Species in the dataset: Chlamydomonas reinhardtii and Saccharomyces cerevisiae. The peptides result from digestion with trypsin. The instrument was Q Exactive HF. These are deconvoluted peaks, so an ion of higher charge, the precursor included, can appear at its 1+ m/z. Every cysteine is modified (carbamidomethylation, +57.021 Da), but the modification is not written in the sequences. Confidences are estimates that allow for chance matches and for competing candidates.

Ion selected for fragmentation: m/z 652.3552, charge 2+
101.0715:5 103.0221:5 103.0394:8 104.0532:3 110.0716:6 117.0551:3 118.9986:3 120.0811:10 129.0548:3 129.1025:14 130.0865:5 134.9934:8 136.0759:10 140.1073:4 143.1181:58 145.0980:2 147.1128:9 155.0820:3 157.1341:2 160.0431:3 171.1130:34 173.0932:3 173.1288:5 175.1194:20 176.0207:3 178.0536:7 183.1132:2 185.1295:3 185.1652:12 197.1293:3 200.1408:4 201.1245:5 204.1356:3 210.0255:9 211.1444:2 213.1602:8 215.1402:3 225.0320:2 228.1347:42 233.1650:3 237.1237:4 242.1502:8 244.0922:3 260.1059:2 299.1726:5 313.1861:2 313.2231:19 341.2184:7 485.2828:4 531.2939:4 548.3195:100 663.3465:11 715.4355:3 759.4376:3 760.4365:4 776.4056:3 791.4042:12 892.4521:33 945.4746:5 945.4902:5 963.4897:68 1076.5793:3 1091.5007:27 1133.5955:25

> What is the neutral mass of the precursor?
In daltons, 1302.696, from (m/z − 1.00728) × 2.

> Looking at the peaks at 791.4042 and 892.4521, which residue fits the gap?
Between the peaks lies a gap of 101.0479, matching threonine (T), for which the residue mass is 101.0477.

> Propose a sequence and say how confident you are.
AVGIATQDPYLR
Posterior probability: 0.99
Other contenders: n/a

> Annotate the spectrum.
| m/z | ion |
|---|---|
| 175.12 | y1 |
| 548.32 | y4 |
| 663.35 | y5 |
| 791.40 | y6 |
| 892.45 | y7 |
| 963.49 | y8 |
| 1076.58 | y9 |
| 1133.60 | y10 |
| 171.11 | b2 |
| 228.13 | b3 |
| 341.22 | b4 |
| 531.29 | y4-NH3 |
| 945.47 | y8-H2O |
| 143.12 | a2 |
| 200.14 | a3 |
| 313.22 | a4 |
| 145.10 | int AT-CO |
| 155.08 | int AT-H2O |
| 157.13 | int IA-CO |
| 173.09 | int AT |
| 185.13 | int IA |
| 242.15 | int GIA |
| 244.09 | int QD |
| 101.07 | Q immonium |
| 136.08 | Y immonium |

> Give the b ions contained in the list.
b2, b3 and b4.

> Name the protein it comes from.
Glutamate synthase [NADH] (GLT1, Q12680, Saccharomyces cerevisiae), residues 1197 to 1208.

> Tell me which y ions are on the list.
y1, y4, y5, y6, y7, y8, y9 and y10.

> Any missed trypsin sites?
No site was missed.